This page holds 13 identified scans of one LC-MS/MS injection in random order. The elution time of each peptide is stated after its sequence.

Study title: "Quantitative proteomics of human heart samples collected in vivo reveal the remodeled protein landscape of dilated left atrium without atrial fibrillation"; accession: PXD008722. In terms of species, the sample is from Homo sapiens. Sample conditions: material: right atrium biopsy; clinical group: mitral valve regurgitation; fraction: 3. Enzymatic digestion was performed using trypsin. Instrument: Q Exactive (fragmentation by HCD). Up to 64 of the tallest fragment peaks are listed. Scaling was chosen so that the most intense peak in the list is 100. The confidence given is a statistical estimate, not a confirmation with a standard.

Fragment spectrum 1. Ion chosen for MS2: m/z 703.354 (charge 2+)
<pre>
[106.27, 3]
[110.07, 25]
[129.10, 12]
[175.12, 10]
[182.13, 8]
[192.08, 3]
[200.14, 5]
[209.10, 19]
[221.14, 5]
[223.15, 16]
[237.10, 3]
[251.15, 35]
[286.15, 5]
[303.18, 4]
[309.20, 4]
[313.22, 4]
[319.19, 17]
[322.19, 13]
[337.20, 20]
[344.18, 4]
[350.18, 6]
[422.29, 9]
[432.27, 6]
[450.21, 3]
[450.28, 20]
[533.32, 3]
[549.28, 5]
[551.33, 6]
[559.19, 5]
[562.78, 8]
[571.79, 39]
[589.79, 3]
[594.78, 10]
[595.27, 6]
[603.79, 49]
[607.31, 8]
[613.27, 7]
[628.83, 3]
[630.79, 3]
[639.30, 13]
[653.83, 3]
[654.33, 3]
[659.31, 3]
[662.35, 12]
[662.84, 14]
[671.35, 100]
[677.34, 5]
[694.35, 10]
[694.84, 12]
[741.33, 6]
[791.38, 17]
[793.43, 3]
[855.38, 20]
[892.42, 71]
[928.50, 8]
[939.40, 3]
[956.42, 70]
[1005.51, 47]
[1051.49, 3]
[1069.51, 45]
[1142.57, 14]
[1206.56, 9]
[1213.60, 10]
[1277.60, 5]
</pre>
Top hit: KAHLTNQYM[+15.9949]QR [high]
Peak identities: precursor-CH4SO^2 (671.35); y7-CH4SO (892.42); y7 (956.42); y9^2 (603.79); y8-CH4SO (1005.51); y8 (1069.51); y9-CH4SO^2 (571.79); HL internal (251.15); H immonium (110.07); b3 (337.20); y6 (855.38); b4 (450.28); AH internal (209.10); y6-CH4SO (791.38); b3-H2O (319.19); HL-CO internal (223.15); y9-CH4SO (1142.57); AHL internal (322.19); y10^2 (639.30); precursor-NH3^2 (694.84); precursor-H2O^2 (694.35); y1 (175.12); y9-H2O^2 (594.78); y10-CH4SO (1213.60); a4 (422.29); y9 (1206.56); y10-CH4SO^2 (607.31); b2-H2O (182.13); y4 (613.27); y9-NH3^2 (595.27); b5 (551.33); b4-H2O (432.27); y5 (741.33); y10 (1277.60); y2-NH3 (286.15); b2 (200.14); y4-CH4SO (549.28); y5-CH4SO (677.34); y2 (303.18); a3 (309.20); y3 (450.21); b7 (793.43); y7-NH3 (939.40); b5-H2O (533.32); y8-H2O (1051.49); y10-NH3^2 (630.79)
RT: 7.9 min

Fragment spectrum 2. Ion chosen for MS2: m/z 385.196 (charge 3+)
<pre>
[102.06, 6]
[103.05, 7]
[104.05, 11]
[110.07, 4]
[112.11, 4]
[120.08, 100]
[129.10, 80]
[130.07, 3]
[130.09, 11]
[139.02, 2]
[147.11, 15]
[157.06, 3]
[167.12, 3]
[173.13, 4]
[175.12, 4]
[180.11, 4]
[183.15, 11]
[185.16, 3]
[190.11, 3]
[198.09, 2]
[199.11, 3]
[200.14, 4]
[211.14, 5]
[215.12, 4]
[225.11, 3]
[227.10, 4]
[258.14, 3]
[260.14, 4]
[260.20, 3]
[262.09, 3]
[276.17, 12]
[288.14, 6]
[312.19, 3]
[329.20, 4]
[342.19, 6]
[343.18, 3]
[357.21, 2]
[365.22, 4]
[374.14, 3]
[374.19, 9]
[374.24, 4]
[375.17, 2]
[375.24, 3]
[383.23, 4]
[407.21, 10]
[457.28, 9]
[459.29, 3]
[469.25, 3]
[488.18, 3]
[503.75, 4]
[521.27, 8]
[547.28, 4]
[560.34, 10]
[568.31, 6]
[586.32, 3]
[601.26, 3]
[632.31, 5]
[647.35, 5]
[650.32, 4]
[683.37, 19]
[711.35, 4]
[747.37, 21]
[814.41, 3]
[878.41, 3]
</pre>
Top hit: FKMPEM[+15.9949]NIK [high]
Peak identities: F immonium (120.08); y1-H2O (129.10); y6 (747.37); y6-CH4SO (683.37); y1 (147.11); b2 (276.17); M immonium (104.05); y1-NH3 (130.09); b3 (407.21); y4-CH4SO (457.28); y6^2 (374.19); y4 (521.27); y6-CH4SO^2 (342.19); E immonium (102.06); y5-H2O (632.31); y5 (650.32); KM internal (260.14); y3 (374.24); PE internal (227.10); y8^2 (503.75); PEM[+15.9949]NI internal (601.26); y2 (260.20); M[+15.9949]N internal (262.09); y7-CH4SO (814.41); y5-CH4SO (586.32); y7 (878.41); PEM[+15.9949] internal (374.14); PE-CO internal (199.11); PEM[+15.9949]N internal (488.18); y3-NH3 (357.21); M[+15.9949]NI internal (375.17)
RT: 24.5 min

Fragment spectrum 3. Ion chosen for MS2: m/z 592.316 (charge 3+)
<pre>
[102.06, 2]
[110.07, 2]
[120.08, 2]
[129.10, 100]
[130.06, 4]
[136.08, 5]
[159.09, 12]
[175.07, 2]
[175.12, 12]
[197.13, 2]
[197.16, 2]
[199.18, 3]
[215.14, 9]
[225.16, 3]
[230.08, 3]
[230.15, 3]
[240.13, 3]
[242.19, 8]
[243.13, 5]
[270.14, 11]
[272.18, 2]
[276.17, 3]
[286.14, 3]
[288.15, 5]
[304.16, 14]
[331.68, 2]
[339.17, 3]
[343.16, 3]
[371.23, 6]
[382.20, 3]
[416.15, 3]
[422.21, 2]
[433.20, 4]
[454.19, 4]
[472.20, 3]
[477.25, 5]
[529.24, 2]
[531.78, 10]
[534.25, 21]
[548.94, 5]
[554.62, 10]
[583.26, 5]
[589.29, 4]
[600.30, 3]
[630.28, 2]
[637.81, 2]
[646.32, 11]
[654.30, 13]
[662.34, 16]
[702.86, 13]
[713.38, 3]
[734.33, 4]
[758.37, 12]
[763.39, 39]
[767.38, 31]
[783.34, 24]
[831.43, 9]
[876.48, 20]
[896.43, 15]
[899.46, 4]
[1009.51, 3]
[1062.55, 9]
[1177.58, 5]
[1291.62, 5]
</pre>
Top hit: LKELNDWLTKTEER [high]
Peak identities: y6 (763.39); y12^2 (767.38); y4 (534.25); y7 (876.48); y5 (662.34); y2 (304.16); y11^2 (702.86); y1 (175.12); W immonium (159.09); y12-H2O^2 (758.37); y10^2 (646.32); y8^2 (531.78); y13^3 (554.62); LT internal (215.14); y8 (1062.55); y13^2 (831.43); b2 (242.19); b3 (371.23); y9 (1177.58); EL internal (243.13); y10 (1291.62); y3 (433.20); y9^2 (589.29); b7 (899.46); b6 (713.38); NDW internal (416.15); ELND internal (472.20); y6^2 (382.20); TK internal (230.15); b2-NH3 (225.16); LND internal (343.16); ND internal (230.08); LNDW internal (529.24); LT-H2O internal (197.13); y5^2 (331.68); y10-NH3^2 (637.81); E immonium (102.06)
RT: 38.9 min

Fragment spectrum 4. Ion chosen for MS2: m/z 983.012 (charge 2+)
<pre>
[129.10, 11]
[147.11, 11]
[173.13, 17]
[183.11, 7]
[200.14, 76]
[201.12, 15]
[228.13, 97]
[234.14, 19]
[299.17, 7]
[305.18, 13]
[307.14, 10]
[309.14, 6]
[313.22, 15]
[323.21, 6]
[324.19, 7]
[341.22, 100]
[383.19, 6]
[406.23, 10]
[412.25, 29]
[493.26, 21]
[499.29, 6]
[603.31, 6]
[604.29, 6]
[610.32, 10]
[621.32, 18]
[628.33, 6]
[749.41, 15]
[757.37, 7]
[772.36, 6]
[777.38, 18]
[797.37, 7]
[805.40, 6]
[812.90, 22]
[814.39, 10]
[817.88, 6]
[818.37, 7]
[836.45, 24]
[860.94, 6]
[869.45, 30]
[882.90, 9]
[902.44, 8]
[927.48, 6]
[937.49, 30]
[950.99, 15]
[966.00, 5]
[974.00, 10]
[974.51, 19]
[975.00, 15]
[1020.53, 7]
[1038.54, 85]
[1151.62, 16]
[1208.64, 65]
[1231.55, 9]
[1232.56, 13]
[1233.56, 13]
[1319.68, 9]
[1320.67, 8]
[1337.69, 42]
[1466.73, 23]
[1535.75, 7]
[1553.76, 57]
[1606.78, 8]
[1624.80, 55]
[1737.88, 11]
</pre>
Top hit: NLLASEEGITTSKQSTASK [high]
Peak identities: b3 (341.22); b2 (228.13); y10 (1038.54); a2 (200.14); y12 (1208.64); y15 (1553.76); y16 (1624.80); y13 (1337.69); y9 (937.49); y17^2 (869.45); b4 (412.25); y8 (836.45); y14 (1466.73); y16^2 (812.90); y5 (493.26); y2 (234.14); y6 (621.32); y15^2 (777.38); y11 (1151.62); a3 (313.22); y7 (749.41); y3 (305.18); y1-H2O (129.10); y17 (1737.88); y1 (147.11); b8 (814.39); y4 (406.23); b6-H2O (610.32); precursor-H2O^2 (974.00); y13-H2O (1319.68); y13-NH3 (1320.67); y16-H2O (1606.78); b8-NH3 (797.37); b7 (757.37); b3-NH3 (324.19); y15-H2O (1535.75); y10-H2O (1020.53); y6-H2O (603.31); y6-NH3 (604.29); b5 (499.29); b3-H2O (323.21); b6 (628.33); b9 (927.48)
RT: 26.3 min

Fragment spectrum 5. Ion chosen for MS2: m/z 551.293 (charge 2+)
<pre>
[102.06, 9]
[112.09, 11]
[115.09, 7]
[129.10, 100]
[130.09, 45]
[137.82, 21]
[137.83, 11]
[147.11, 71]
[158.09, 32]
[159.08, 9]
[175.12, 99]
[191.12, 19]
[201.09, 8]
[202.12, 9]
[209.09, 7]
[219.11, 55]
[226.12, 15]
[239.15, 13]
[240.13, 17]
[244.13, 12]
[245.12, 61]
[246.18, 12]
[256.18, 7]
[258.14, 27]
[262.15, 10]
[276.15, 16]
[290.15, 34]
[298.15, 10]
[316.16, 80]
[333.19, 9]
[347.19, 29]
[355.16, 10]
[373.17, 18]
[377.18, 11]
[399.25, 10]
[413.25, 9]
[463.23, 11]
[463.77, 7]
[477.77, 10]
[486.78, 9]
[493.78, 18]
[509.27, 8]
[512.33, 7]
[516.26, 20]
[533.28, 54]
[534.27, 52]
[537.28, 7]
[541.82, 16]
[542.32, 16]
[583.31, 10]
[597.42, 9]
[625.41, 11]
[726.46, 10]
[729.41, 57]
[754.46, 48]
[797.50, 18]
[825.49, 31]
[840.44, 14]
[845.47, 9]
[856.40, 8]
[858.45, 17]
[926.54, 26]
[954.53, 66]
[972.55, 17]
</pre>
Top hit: DKEPKEEVK [high]
Peak identities: y1-H2O (129.10); y1 (147.11); y6 (729.41); y1-NH3 (130.09); b3 (373.17); y8^2 (493.78); y7 (858.45); b2-H2O (226.12); y7-H2O (840.44); y2 (246.18); b2 (244.13); b3-H2O (355.16); E immonium (102.06); b7 (856.40)
RT: 5.9 min

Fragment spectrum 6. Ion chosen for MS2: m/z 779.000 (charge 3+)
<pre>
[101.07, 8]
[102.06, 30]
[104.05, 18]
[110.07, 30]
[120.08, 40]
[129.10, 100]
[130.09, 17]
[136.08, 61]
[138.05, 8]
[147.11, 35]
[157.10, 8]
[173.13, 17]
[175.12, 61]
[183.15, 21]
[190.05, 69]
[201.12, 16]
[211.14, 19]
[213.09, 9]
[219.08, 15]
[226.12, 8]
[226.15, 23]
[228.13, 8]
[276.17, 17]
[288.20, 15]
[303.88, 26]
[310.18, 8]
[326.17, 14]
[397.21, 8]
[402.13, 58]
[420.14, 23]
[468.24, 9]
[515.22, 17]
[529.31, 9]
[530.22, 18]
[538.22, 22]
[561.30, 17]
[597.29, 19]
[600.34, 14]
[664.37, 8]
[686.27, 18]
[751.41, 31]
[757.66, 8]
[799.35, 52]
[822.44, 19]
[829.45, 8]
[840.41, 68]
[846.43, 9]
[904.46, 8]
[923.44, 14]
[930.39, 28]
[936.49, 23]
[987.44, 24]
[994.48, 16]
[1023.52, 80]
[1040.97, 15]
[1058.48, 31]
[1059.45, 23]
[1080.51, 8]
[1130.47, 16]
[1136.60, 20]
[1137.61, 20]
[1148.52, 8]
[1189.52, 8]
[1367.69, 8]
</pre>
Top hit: ASSHSTDLMEAM[+15.9949]AM[+15.9949]GSVEASYK [high]
Peak identities: y1-H2O (129.10); y8 (840.41); Y immonium (136.08); b8 (799.35); y1 (147.11); y10 (1058.48); E immonium (102.06); H immonium (110.07); b9 (930.39); y9 (987.44); y5 (597.29); M immonium (104.05); b10^2 (530.22); b7 (686.27); y1-NH3 (130.09); y10-CH4SO (994.48); b11 (1130.47); y9-CH4SO (923.44); y4 (468.24); precursor-CH4SO^3 (757.66); y2 (310.18); y3 (397.21)
RT: 50.5 min

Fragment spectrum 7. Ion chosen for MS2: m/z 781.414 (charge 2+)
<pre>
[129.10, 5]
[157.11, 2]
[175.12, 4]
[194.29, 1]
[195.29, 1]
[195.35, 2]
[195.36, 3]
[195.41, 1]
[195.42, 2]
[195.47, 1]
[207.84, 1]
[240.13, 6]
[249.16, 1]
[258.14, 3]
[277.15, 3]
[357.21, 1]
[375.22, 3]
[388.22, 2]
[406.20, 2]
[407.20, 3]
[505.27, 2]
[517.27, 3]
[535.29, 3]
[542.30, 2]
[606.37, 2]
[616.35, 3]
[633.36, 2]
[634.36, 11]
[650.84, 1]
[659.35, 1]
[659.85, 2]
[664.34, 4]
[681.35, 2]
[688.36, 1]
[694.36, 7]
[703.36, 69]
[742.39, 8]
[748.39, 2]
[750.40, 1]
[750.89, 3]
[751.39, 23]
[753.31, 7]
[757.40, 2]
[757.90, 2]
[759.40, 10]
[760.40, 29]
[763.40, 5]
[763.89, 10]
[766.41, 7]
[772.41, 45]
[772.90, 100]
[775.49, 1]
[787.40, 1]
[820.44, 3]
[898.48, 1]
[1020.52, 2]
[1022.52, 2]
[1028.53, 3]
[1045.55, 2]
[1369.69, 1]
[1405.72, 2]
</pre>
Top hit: GTVQRAERFPASSR [fairly high]
Peak identities: precursor-NH3^2 (772.90); precursor-H2O^2 (772.41); b7 (742.39); b13^2 (694.36); b3-H2O (240.13); y6 (664.34); y1 (175.12); y7 (820.44); b3 (258.14); y5 (517.27); b9-NH3 (1028.53); y1-H2O (157.11); y9 (1020.52); b9 (1045.55); b5 (542.30); b8 (898.48); b13-H2O (1369.69); b12^2 (650.84)
RT: 12.9 min

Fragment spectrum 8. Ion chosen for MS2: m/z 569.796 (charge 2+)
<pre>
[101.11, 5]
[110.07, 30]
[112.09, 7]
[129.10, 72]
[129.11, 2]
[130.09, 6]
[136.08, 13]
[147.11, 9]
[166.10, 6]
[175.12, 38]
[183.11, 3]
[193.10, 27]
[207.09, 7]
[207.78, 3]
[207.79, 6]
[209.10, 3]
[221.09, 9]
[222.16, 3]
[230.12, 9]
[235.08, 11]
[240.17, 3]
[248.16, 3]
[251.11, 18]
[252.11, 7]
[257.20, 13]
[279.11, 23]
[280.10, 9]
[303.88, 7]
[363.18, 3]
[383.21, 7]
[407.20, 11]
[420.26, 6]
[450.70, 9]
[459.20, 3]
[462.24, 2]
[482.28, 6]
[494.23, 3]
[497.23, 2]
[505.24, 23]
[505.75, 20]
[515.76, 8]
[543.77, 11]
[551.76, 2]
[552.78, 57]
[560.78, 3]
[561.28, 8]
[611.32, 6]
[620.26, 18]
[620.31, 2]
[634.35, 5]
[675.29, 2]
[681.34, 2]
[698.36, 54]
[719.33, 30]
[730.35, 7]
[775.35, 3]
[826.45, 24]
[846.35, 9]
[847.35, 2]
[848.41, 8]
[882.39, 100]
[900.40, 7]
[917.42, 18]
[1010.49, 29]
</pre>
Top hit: KKYVDQSDR [high]
Peak identities: y7 (882.39); y1 (175.12); y6 (719.33); y8 (1010.49); y4 (505.24); y8^2 (505.75); y5 (620.26); Y immonium (136.08); b2 (257.20); precursor-NH3^2 (561.28); R-NH3 immonium (112.09); b3 (420.26); b5 (634.35); a1 (101.11); b2-NH3 (240.17); y8-NH3^2 (497.23)
RT: 5.5 min

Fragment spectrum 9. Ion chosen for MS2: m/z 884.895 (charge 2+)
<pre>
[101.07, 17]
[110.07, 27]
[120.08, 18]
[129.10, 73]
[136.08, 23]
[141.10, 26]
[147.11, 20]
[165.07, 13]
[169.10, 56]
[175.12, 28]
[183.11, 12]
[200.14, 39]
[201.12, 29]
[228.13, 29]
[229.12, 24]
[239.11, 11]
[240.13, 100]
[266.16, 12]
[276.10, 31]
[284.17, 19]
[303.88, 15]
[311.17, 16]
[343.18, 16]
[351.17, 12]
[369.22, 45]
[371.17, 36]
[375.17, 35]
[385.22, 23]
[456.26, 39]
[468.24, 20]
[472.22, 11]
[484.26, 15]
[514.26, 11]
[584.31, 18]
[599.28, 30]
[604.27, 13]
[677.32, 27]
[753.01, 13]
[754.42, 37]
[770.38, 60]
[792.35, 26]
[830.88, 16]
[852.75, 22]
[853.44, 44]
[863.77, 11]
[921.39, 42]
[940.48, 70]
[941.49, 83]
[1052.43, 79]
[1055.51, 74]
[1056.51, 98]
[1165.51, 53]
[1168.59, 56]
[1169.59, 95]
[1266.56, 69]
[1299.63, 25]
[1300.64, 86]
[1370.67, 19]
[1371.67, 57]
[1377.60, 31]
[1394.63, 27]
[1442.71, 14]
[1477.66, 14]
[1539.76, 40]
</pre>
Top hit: NLM[+15.9949]QTLMEDYETHK [high]
Peak identities: y8 (1052.43); y1-H2O (129.10); y10 (1266.56); y9 (1165.51); y7 (921.39); a2 (200.14); b3 (375.17); y11-NH3 (1377.60); b2 (228.13); H immonium (110.07); y11 (1394.63); y5 (677.32); y6 (792.35); Y immonium (136.08); y3 (385.22); y1 (147.11); y2 (284.17); Q immonium (101.07); b3-CH4SO (311.17); y12-CH4SO (1477.66); b5 (604.27); y2-H2O (266.16); y4 (514.26)
RT: 45.9 min

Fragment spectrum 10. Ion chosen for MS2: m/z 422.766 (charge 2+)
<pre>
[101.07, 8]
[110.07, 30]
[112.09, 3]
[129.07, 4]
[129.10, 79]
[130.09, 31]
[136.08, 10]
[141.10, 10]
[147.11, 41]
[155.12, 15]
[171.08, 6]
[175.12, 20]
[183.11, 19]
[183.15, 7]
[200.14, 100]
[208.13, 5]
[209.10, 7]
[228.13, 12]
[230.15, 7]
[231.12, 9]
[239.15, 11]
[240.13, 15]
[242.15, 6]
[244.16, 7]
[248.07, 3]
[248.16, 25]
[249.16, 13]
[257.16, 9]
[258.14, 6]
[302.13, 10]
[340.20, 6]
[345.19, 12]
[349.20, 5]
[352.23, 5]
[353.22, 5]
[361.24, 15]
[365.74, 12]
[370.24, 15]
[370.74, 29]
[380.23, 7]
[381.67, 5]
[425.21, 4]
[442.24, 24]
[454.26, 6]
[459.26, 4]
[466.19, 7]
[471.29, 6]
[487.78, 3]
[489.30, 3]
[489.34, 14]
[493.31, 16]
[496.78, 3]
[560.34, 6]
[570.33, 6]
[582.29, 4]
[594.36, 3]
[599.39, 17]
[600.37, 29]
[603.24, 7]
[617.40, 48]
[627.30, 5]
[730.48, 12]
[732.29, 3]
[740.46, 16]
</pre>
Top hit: NIQKITK [high]
Peak identities: a2 (200.14); y1-H2O (129.10); y5 (617.40); y1 (147.11); y1-NH3 (130.09); y5-NH3 (600.37); y2 (248.16); y5-H2O (599.39); IQK internal (370.24); y3 (361.24); y4 (489.34); y6^2 (365.74); y6 (730.48); b2 (228.13); QK internal (257.16); Q immonium (101.07); y2-H2O (230.15); IQ internal (242.15); QKIT internal (471.29)
Further peaks fit a co-eluting peptide: RLGDKHATLQK, 3+, precursor 422.91. Ions: b4 (442.24); y4 (489.30); y5 (560.34); b5 (570.33)
RT: 7.1 min

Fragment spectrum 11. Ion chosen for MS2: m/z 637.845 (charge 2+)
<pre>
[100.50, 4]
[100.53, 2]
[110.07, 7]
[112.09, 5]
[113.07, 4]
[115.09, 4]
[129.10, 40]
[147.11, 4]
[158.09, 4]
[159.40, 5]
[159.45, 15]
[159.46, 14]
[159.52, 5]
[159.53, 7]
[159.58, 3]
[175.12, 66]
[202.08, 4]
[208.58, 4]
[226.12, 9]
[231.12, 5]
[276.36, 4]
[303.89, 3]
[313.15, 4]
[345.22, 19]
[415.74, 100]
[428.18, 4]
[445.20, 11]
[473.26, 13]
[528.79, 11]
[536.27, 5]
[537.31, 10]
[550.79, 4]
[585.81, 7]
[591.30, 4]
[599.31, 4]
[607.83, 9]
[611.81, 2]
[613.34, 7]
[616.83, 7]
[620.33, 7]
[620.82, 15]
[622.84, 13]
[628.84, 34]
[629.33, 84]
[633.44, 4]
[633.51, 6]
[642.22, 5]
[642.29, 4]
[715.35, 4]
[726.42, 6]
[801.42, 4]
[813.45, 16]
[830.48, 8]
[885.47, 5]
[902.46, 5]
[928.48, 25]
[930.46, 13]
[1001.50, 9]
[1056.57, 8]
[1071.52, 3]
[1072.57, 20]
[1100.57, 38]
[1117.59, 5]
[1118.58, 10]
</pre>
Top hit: SNKDSLREAVR [high]
Peak identities: y7^2 (415.74); precursor-NH3^2 (629.33); y1 (175.12); b10 (1100.57); precursor-H2O^2 (628.84); y8-NH3 (928.48); a10 (1072.57); y3 (345.22); y7-NH3 (813.45); y8^2 (473.26); b8 (930.46); y9-NH3^2 (528.79); b4 (445.20); y9^2 (537.31); b9 (1001.50); y9-NH3 (1056.57); y7 (830.48); y10-NH3^2 (585.81); y5-NH3 (613.34); y6-NH3 (726.42); R-NH3 immonium (112.09); a8 (902.46); b3-NH3 (313.15); b7 (801.42); b4-NH3 (428.18); b2 (202.08); b10^2 (550.79); y1-NH3 (158.09)
RT: 10.1 min

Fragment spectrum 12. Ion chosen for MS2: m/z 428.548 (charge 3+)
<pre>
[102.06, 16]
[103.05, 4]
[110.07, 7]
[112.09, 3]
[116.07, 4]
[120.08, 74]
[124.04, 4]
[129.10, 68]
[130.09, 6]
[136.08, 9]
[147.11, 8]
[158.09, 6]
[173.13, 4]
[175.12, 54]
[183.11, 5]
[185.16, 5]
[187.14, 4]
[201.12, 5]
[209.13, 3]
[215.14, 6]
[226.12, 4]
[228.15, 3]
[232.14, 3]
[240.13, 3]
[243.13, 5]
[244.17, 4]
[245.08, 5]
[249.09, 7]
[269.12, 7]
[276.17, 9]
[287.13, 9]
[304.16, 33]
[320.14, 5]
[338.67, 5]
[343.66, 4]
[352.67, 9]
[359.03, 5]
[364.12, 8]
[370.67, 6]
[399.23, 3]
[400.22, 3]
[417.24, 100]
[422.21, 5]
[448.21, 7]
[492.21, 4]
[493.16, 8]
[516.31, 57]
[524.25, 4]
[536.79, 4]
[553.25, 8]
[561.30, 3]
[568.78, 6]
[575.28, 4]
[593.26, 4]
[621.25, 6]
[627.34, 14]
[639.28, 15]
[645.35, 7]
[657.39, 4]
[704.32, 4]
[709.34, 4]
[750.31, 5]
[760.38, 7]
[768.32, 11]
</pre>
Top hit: FKTM[+15.9949]DEVIER [high]
Peak identities: y3 (417.24); F immonium (120.08); y4 (516.31); y1 (175.12); y2 (304.16); E immonium (102.06); b5 (639.28); y5-H2O (627.34); b6 (768.32); y2-NH3 (287.13); b2 (276.17); TM[+15.9949]D internal (364.12); TM[+15.9949]DE internal (493.16); y5 (645.35); y6 (760.38); TM[+15.9949] internal (249.09); IE-CO internal (215.14); y9^2 (568.78); y1-NH3 (158.09); b6-H2O (750.31); b5^2 (320.14); IE internal (243.13); DE internal (245.08); b5-CH4SO (575.28); b6-CH4SO (704.32); KTM[+15.9949]D internal (492.21); y9-CH4SO^2 (536.79); b4 (524.25); R-NH3 immonium (112.09); y3^2 (209.13); y3-NH3 (400.22); y3-H2O (399.23)
RT: 19.6 min

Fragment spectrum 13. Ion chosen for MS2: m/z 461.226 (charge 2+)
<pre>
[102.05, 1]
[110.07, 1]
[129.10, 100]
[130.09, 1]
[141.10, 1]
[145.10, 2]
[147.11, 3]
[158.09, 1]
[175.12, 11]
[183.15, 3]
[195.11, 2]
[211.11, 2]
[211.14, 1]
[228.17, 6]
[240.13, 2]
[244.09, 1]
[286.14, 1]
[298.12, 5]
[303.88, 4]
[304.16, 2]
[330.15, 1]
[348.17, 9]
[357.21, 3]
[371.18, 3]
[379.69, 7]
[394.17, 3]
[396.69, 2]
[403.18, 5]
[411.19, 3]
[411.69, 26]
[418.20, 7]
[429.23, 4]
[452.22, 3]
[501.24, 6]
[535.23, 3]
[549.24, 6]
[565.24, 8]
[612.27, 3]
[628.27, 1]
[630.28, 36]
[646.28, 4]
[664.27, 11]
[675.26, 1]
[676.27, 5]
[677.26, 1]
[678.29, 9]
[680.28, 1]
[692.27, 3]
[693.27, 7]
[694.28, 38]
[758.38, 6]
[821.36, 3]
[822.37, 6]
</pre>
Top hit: VKEM[+15.9949]NER [high]
Peak identities: y5 (694.28); y5-CH4SO (630.28); y6^2 (411.69); y1 (175.12); y4 (565.24); y6-CH4SO^2 (379.69); y3 (418.20); y4-CH4SO (501.24); b2 (228.17); y6 (822.37); y6-CH4SO (758.38); y6-NH3^2 (403.18); y5-H2O (676.27); precursor-CH4SO^2 (429.23); b3 (357.21); precursor-H2O^2 (452.22); y2 (304.16); b2-NH3 (211.14); y5-NH3 (677.26); E immonium (102.05); y1-NH3 (158.09)
RT: 3.8 min